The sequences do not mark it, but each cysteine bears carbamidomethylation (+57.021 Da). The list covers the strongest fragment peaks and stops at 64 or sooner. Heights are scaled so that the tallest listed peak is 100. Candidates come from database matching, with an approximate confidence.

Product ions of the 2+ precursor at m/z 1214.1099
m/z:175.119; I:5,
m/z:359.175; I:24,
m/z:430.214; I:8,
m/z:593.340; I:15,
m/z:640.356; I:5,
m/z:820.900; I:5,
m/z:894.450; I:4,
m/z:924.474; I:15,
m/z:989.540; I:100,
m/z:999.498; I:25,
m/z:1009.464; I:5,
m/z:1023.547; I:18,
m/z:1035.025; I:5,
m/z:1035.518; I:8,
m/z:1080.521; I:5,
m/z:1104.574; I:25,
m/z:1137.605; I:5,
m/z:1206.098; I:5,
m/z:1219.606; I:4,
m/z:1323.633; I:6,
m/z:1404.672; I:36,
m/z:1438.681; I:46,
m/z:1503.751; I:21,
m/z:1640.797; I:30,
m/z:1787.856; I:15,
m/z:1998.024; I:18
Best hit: MVQAPIFHVNADDPEAVAFVTR (0.99)
Modified residues: none; Elemental formula: C109H167N29O32S; Share of listed intensity explained: 95%; Bond coverage: 12 of 21; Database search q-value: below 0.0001; Protein match: 2-oxoglutarate dehydrogenase E1 component (sucA, P0AFG5); Location: 414-435; Species: Escherichia coli; Residues the ladder does not order: M1-Q3, P5-I6, P14-V17, A18-T21
Ion assignments: 175.119: y1+, 593.340: y5+, 989.540: y9+, 1104.574: y10+, 1219.606: y11+, 1404.672: y13+, 1503.751: y14+, 1640.797: y15+, 820.900: y15++, 1787.856: y16+, 894.450: y16++, 1998.024: y18+, 999.498: y18++, 1035.025: y19++, 359.175: b3+, 430.214: b4+, 640.356: b6+, 924.474: b8+, 1023.547: b9+, 1137.605: b10+, 1323.633: b12+, 1438.681: b13+

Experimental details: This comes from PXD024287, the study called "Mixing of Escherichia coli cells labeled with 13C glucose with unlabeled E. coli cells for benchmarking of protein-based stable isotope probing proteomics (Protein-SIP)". Sample species: Escherichia coli. Experimental condition: strain: K-12; material: cell pellet; medium: M9 minimal medium with glucose. The digest was prepared with trypsin. MS2 spectra: HCD, acquired on Q Exactive Plus.